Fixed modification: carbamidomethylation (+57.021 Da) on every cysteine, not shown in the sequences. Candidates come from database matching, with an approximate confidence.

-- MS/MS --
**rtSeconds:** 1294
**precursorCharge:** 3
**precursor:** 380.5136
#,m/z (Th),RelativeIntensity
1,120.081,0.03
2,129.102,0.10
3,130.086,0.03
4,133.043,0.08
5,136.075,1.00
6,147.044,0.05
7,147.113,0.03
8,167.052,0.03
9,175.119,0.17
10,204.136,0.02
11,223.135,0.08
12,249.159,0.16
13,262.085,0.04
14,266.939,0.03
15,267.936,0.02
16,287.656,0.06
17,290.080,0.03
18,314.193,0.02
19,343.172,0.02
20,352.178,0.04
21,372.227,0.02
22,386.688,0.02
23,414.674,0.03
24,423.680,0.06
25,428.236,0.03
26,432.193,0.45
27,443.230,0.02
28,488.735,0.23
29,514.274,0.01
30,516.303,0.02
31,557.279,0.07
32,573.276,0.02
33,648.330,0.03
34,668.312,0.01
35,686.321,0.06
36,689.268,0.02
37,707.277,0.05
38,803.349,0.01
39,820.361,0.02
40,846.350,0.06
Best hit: YICEENRR
How sure: 0.99
Modified residues: only the fixed ones; Calculated monoisotopic mass: 1138.5189 Da; Cleavages seen: 6 of 7; Neutral mass: 1138.519 Da; Residues whose order the peaks leave open: N6-R7
Annotation: imm(C(cam)) 133.043; imm(Y) 136.075; y1+ 175.119; y3++ 223.135; a2+ 249.159; internal CE-CO 262.085; y4++ 287.656; internal CE 290.080; y2-NH3+ 314.193; y5-H2O++ 343.172; y5++ 352.178; y6-NH3++ 423.680; y3-NH3+ 428.236; y6++ 432.193; y7++ 488.735; y4-NH3+ 557.279; y5-NH3+ 686.321; y6-NH3+ 846.350

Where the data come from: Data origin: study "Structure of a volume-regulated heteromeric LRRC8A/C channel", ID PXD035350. The study's record names Homo sapiens and Mus musculus. Proteolysis: trypsin. Note that the instrument was Orbitrap Exploris 480.